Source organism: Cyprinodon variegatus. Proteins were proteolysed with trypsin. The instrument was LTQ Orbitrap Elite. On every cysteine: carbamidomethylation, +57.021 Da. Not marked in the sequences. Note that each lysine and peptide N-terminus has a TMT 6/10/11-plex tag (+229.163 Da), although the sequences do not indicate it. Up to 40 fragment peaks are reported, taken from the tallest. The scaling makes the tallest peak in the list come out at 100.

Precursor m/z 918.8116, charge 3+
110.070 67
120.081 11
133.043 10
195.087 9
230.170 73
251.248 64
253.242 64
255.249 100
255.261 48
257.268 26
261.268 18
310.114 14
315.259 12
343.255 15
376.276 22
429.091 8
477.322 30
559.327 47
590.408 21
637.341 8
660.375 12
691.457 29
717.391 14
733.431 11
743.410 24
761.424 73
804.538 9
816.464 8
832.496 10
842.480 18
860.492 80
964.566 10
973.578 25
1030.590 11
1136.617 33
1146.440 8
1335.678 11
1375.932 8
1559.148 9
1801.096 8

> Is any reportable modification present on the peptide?
No, none to report.

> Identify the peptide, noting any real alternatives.
* LTDTTVIGCSGFHGDCLTLTK, probability 99%

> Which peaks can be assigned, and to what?
immonium H (110.070); immonium F (120.081); immonium C(cam) (133.043); HG internal (195.087); tag ion (230.170); HGD internal (310.114); a1 (315.259); b1 (343.255); y1 (376.276); y2 (477.322); b3 (559.327); y3 (590.408); y9^2+ (637.341); b4 (660.375); y4 (691.457); a5 (733.431); b5-H2O (743.410); b5 (761.424); y5 (804.538); a6 (832.496); b6-H2O (842.480); b6 (860.492); y6 (964.566); b7 (973.578); b8 (1030.590); y8 (1136.617)